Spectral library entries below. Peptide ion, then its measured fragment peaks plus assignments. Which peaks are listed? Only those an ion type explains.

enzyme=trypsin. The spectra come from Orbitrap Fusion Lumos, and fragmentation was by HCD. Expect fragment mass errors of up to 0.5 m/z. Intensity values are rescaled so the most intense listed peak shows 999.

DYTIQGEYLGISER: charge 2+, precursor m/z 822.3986
175.14 63 y1
251.14 249 a2
279.12 229 b2
304.17 20 y2
352.15 29 a3
362.16 467 b3-H2O
363.13 77 b3-H2O isotope
374.20 22 y3-NH3
380.17 325 b3
381.12 49 b3 isotope
391.27 195 y3
392.19 21 y3 isotope
465.27 19 a4
475.28 149 b4-H2O
493.33 29 b4
504.36 42 y4
505.19 17 y4 isotope
544.31 21 y5-NH3
561.33 302 y5
562.23 66 y5 isotope
567.43 104 y10-H2O^2+
576.37 26 y10^2+
674.45 166 y6
675.36 37 y6 isotope
837.51 287 y7
838.51 90 y7 isotope
966.53 118 y8
967.47 63 y8 isotope
1005.56 33 y9-H2O
1023.60 999 y9
1024.57 417 y9 isotope
1133.60 120 y10-H2O
1134.59 315 y10-NH3
1135.58 115 y10-NH3 isotope
1151.66 890 y10
1152.62 428 y10 isotope
1264.72 218 y11
1265.71 112 y11 isotope
1365.79 73 y12
1366.80 57 y12 isotope
Confidence in the match: very high, 99%

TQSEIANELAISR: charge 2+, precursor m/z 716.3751
175.07 268 y1
213.04 177 b2-NH3
230.10 371 b2
428.30 230 y4-H2O or b4-H2O
446.22 315 b4 or y4
559.35 561 y5 or b5
688.43 434 y6
802.42 391 y7
873.53 582 y8
874.53 379 y8 isotope
986.62 335 y9
1202.69 999 y11
1203.62 579 y11 isotope
Confidence in the match: very high, 99%

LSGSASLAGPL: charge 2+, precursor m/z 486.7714
229.16 63 y2
286.12 68 y3
339.24 98 y4-H2O
357.27 195 y4
358.26 67 y4 isotope
416.26 98 b5
503.33 852 b6
504.30 170 b6 isotope
616.38 134 b7
617.32 62 b7 isotope
744.48 148 b9
859.48 999 y10
860.49 507 y10 isotope
Confidence in the match: very high, 99%